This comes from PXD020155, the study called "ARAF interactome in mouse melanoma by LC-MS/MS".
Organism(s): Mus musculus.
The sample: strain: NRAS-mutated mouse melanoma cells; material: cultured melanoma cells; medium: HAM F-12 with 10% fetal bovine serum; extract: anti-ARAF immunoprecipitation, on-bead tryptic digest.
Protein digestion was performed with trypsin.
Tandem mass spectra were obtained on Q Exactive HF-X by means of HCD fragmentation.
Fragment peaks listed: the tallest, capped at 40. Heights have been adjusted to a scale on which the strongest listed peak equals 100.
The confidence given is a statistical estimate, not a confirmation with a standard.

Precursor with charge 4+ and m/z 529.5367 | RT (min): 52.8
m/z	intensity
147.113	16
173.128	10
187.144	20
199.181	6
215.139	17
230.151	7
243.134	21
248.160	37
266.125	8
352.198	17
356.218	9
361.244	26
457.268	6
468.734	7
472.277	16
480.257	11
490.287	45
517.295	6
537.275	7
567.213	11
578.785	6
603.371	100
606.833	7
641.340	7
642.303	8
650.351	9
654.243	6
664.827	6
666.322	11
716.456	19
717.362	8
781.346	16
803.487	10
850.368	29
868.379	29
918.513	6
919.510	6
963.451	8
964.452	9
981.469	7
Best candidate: KLNAMERQLQSVAELEQK
Confidence: low, 60%
Neutral mass: 2114.118 Da
Identified fragments:
- y1, 147.113
- y4, 517.295
- b10++, 606.833
- b11++, 650.351
- b11-H2O++, 641.340
Another precursor seems to contribute: TLHQGEDSLLELTK, charge 3, m/z 528.61; its peaks: b2 215.139, y2 248.160, b3 352.198, y3 361.244, b4 480.257, y4 490.287, b5 537.275, y5 603.371, b6 666.322, y6 716.456, b7 781.346, y7 803.487, b8 868.379, y8 918.513, b9 981.469